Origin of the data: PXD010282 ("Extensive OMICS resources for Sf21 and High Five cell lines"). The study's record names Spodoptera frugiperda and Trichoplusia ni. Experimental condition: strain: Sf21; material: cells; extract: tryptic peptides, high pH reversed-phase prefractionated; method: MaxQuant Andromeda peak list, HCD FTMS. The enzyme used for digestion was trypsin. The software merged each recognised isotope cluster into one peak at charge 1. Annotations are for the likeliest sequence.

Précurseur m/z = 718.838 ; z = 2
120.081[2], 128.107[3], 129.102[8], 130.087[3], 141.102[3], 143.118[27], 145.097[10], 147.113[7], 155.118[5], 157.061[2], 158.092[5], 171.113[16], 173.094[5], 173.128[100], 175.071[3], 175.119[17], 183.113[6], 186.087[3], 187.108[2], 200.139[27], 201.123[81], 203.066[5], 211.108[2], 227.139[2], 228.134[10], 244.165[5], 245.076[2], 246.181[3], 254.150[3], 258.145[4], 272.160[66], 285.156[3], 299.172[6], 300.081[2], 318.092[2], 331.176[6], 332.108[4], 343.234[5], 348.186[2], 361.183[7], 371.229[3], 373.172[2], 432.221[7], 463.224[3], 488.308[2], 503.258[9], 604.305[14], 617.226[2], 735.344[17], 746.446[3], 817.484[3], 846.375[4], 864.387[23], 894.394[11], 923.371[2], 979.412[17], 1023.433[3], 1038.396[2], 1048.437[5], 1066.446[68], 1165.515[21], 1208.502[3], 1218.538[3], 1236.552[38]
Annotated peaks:
175.119 → y1 +R
361.183 → y3 +GE
432.221 → y4 +A
503.258 → y5 +A
604.305 → y6 +T
735.344 → y7 +M
864.387 → y8 +E
979.412 → y9 +D
1066.446 → y10 +S
1165.515 → y11 +V
1236.552 → y12 +A
201.123 → b2 +TV
272.160 → b3 +A
371.229 → b4 +V
158.092 → y1-NH3
846.375 → y8-H2O
1048.437 → y10-H2O
1218.538 → y12-H2O
183.113 → b2-H2O
254.150 → b3-H2O
173.128 → a2
244.165 → a3
343.234 → a4
143.118 → int. VA-CO
171.113 → int. VA
175.071 → int. SD-CO
187.108 → int. VS
203.066 → int. SD
245.076 → int. DE
258.145 → int. AVS
332.108 → int. SDE
373.172 → int. AVSD
Shortlist: {"TVAVSDEMTAAGER": "confident"}
Molecular formula: C57H97N17O24S
Backbone bonds with an ion: 11 of 13
Precursor neutral mass: 1435.661 Da
Order not shown by the fragments: T1-V2, G12-E13